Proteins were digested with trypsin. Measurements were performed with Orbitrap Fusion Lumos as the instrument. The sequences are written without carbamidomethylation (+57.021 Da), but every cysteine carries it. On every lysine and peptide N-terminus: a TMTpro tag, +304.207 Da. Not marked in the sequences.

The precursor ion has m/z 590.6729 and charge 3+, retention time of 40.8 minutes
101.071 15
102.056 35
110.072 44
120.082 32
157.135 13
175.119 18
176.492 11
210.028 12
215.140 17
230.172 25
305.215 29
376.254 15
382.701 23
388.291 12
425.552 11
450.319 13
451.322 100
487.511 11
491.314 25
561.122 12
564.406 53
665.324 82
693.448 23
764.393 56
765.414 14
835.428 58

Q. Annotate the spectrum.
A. 102.06 is immonium E | 305.22 is intact tag | 376.25 is b_1 | 451.32 is y_1 | 564.41 is y_2 | 665.32 is b_3 | 693.45 is y_3 | 764.39 is b_4 | 835.43 is b_5

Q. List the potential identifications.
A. ACEVALEEIK - confident, 99%

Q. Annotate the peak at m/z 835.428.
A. m/z 835.428 represents b_5, namely the first 5 residues (ACEVA), charge 1+.

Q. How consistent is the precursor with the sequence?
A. A theoretical m/z of 590.6703 puts the error at +4.4 ppm.